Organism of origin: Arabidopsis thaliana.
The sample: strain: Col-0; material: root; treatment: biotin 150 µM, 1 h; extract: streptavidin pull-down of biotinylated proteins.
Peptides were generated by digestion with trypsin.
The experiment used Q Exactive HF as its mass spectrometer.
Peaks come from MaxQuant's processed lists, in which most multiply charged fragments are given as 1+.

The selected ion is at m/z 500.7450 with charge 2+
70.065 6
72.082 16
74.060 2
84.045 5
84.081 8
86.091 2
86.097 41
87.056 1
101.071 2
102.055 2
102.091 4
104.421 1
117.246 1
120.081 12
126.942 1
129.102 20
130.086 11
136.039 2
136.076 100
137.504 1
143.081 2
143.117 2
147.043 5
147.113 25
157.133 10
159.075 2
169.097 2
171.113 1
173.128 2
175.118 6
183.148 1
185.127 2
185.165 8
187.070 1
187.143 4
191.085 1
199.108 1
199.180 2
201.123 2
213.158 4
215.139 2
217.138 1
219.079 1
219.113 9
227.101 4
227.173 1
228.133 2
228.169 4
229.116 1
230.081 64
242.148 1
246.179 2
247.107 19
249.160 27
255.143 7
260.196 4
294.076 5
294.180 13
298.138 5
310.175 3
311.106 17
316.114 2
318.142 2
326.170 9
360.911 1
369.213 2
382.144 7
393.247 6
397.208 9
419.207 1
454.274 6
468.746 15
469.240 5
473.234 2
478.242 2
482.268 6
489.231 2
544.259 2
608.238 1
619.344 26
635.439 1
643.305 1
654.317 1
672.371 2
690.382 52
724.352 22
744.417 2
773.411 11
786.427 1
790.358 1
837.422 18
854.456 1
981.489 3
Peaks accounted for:
| m/z | ion |
|---|---|
| 147.113 | y1 |
| 294.180 | y2 |
| 393.247 | y3 |
| 619.344 | y5 |
| 310.175 | y5++ |
| 690.382 | y6 |
| 837.422 | y7 |
| 419.207 | y7++ |
| 311.106 | b2 |
| 382.144 | b3 |
| 608.238 | b5 |
| 129.102 | y1-H2O |
| 130.086 | y1-NH3 |
| 672.371 | y6-H2O |
| 247.107 | b2-CH4SO |
| 318.142 | b3-CH4SO |
| 643.305 | b6-CH4SO |
| 468.746 | prec-CH4SO++ |
| 169.097 | internal AP |
| 191.085 | internal M[Oxidation]A-CO |
| 199.108 | internal PE-CO |
| 201.123 | internal EV-CO |
| 219.079 | internal M[Oxidation]A |
| 227.101 | internal PE |
| 229.116 | internal EV |
| 298.138 | internal APE |
| 326.170 | internal PEV |
| 397.208 | internal APEV |
| 70.065 | imm. P |
| 72.082 | imm. V |
| 84.045 | imm. E-H2O |
| 84.081 | imm. K-NH3 |
| 102.055 | imm. E |
| 120.081 | imm. F |
| 136.076 | imm. Y |
Leading candidate: YM[Oxidation]APEVFK [confident, 99%]
Mods: oxidation on M2
Formula: C47H69N9O13S
Precursor mass error: +1.9 ppm
Share of listed intensity explained: 58%
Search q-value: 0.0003
Residues whose order the peaks leave open: P4-E5